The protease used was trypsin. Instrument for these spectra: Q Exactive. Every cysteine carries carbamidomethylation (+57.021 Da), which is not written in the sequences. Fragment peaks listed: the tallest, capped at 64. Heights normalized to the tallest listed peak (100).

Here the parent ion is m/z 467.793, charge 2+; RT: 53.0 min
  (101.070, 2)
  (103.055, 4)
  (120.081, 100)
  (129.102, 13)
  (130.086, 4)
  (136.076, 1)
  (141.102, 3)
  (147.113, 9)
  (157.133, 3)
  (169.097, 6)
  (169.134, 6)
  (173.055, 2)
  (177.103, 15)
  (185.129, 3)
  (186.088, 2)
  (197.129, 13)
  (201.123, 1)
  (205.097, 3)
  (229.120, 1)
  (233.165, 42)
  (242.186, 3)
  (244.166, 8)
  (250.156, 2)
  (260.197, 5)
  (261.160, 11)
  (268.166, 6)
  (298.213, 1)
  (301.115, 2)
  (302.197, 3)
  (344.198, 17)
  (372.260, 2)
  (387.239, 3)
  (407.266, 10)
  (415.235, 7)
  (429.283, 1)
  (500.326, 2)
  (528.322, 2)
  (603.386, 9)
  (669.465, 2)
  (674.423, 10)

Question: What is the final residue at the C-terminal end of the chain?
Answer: Lysine [K].

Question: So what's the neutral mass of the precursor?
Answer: Neutral mass = 2 × (m/z − 1.00728) = 933.571 Da.

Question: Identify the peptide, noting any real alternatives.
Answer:
1. FLAPVFIK: 99%

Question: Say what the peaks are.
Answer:
- 120.081: F immonium
- 129.102: y1-H2O
- 130.086: y1-NH3
- 141.102: internal-AP-CO
- 147.113: y1
- 157.133: internal-LA-CO
- 169.097: internal-AP
- 169.134: internal-PV-CO
- 185.129: internal-LA
- 197.129: internal-PV
- 233.165: a2
- 242.186: y2-H2O
- 260.197: y2
- 261.160: b2
- 268.166: internal-APV
- 302.197: y5++
- 344.198: internal-PVF
- 407.266: y3
- 415.235: internal-APVF
- 500.326: a5
- 528.322: b5
- 603.386: y5
- 674.423: y6

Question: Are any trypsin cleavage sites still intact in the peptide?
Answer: It has none.

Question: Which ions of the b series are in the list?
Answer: b2 and b5.

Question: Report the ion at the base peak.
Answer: At m/z 120.081: F immonium, corresponding to the immonium ion of phenylalanine.